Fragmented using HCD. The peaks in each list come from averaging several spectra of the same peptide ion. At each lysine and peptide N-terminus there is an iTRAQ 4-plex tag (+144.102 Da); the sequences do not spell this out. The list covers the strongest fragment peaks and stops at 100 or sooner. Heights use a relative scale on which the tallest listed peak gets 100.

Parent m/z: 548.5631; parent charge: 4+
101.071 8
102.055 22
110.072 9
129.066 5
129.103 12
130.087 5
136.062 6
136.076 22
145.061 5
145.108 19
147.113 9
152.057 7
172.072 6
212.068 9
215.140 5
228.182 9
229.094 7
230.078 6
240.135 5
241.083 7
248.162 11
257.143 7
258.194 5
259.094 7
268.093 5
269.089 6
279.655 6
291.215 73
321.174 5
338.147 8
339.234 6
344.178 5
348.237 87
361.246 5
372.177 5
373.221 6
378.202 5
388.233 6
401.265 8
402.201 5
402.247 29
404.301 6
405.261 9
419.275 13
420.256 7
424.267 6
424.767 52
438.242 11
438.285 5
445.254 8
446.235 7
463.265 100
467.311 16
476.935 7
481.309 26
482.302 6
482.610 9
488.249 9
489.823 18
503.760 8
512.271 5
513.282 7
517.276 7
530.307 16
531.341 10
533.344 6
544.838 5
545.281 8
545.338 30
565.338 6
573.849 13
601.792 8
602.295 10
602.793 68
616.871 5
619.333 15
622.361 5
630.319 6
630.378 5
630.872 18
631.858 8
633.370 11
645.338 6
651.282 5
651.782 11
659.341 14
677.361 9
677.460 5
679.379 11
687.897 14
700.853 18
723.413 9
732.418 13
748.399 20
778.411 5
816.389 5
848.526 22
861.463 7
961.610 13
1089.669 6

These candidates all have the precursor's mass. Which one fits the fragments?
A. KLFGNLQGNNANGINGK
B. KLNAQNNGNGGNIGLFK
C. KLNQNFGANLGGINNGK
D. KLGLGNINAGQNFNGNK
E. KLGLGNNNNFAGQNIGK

A = KLFGNLQGNNANGINGK.

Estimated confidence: very strong
Peak assignments: 348.237 y2+, 291.215 y1+, 424.767 b5++, 545.338 b7++, 481.309 b6++, 848.526 b5+, 145.108 tag ion, 630.872 b9++, 687.897 b10++, 961.610 b6+, 573.849 b8++, 679.379 b10-NH3++, 723.413 b11++, 445.254 y3-NH3+, 101.071 immonium Q, 1089.669 b7+, 339.234 b3++, 565.338 b8-NH3++, 622.361 b9-NH3++, 677.460 b3+